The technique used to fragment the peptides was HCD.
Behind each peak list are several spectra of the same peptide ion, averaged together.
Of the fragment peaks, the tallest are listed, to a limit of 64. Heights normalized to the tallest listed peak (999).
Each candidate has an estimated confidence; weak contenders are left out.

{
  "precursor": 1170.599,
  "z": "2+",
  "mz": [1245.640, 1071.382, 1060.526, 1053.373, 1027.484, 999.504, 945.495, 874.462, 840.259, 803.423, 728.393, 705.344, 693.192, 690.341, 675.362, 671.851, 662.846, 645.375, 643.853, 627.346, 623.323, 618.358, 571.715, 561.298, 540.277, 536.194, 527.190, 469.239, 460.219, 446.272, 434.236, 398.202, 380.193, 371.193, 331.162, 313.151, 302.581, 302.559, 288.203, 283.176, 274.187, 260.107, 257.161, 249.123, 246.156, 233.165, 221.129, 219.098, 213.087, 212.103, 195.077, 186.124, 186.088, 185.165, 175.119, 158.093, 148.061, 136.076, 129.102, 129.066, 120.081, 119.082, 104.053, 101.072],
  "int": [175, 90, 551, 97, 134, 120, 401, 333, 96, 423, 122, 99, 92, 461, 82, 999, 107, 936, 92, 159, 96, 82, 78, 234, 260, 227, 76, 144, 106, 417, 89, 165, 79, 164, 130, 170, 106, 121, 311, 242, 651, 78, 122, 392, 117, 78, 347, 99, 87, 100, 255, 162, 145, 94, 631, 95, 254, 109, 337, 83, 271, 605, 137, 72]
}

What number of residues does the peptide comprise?
21 amino acid residues.

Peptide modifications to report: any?
Yes; oxidation on M3.

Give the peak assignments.
y1+ +R at 175.119, y2+ +A at 246.156, y4+ +SI at 446.272, y5+ +D at 561.298, y6+ +E at 690.341, y7+ +L at 803.423, y8+ +A at 874.462, y9+ +A at 945.495, y10+ +D at 1060.526, y12+ +GK at 1245.640, y12++ at 623.323, y13++ +P at 671.851, y14++ +I at 728.393, y1-NH3+ at 158.093, y13-H2O++ at 662.846, a2+ at 233.165, GK internal at 186.124, TF-CO internal at 221.129, TF internal at 249.123, PGK internal at 283.176, TQT-H2O internal at 313.151, TQT internal at 331.162, DAAL internal at 371.193, PGKD internal at 398.202, PGKDA internal at 469.239, PGKDAA internal at 540.277, immonium Q at 101.072, immonium M at 104.053, immonium F at 120.081

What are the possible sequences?
IFM(+15.99)TQTFIPGKDAALEDSIAR
Match probability: 99%
Could also be: none in contention

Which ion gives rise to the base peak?
The peak at m/z 671.851 belongs to y13++, i.e. the last 13 residues (PGKDAALEDSIAR), charge 2+.

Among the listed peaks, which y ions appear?
y1, y2, y4, y5, y6, y7, y8, y9, y10, y12, y13 and y14.